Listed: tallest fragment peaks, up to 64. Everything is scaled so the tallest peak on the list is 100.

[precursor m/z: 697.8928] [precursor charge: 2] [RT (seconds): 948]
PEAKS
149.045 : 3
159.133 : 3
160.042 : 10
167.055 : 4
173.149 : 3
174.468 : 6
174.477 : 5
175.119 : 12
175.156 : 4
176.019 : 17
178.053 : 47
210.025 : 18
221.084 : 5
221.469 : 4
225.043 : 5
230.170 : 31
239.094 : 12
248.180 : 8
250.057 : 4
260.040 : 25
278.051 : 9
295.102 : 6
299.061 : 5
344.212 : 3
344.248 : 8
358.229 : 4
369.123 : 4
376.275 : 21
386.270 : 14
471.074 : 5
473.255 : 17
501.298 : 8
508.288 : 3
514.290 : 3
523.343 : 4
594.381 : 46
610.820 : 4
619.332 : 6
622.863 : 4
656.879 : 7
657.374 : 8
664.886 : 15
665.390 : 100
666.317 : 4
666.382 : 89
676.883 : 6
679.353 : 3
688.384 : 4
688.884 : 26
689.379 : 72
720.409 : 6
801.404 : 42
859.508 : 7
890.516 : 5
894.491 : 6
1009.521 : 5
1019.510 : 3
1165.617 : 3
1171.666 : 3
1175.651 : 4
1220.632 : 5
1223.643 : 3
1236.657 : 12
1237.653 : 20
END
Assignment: [+229.1629]-RDANDAFK[+229.1629]
ID confidence: secure
Mods: a TMT 6/10/11-plex tag on the N-terminus and a TMT 6/10/11-plex tag on K8 | Elemental formula: C55[13C]8H101N15[15N]2O18 | Explained intensity: 32% | Bonds covered: 5 of 7 | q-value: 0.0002 | From protein: Ribosome-recycling factor (frr, A0A6P1ZM55) | Organism: Oceanidesulfovibrio marinus | Neutral mass: 1393.771 Da | Order not fixed by the main ion series: A3-D5
Ion assignments: 230.170 [cleaved tag], 376.275 [y1], 386.270 [b1], 501.298 [b2], 523.343 [y2], 594.381 [y3], 688.884 [precursor-H2O^2], 689.379 [precursor-NH3^2], 801.404 [b5], 894.491 [y6], 1009.521 [y7], 1019.510 [b7]

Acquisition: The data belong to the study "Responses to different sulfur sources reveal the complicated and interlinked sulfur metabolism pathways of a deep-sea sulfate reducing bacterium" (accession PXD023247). The sample was taken from Oceanidesulfovibrio marinus. Sample details: run type: fraction series; strain: CS1; material: cells. Proteins were proteolysed with trypsin. MS/MS on Q Exactive Plus, fragmentation by HCD.